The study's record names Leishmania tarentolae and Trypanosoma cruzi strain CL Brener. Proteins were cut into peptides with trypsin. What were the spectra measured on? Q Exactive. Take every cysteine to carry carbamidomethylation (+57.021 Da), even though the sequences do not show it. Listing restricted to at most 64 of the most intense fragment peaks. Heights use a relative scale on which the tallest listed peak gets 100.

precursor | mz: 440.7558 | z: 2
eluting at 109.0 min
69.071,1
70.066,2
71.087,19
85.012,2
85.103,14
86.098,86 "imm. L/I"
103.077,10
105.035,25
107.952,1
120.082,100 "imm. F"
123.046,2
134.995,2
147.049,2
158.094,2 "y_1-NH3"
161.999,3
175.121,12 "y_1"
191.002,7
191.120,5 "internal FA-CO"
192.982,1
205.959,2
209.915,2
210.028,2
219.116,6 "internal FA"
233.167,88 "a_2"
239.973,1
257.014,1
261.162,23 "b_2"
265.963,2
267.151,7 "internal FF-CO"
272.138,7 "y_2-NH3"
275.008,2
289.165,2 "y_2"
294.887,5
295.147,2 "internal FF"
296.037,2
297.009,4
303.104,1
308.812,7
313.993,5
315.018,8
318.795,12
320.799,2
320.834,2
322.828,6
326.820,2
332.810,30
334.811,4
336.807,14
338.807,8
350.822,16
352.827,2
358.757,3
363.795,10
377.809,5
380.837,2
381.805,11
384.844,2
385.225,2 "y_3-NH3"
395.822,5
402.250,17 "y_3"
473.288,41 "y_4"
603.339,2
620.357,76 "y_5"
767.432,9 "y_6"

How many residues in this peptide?
Residues: 7.

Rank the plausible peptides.
1. LFFALNR: 99%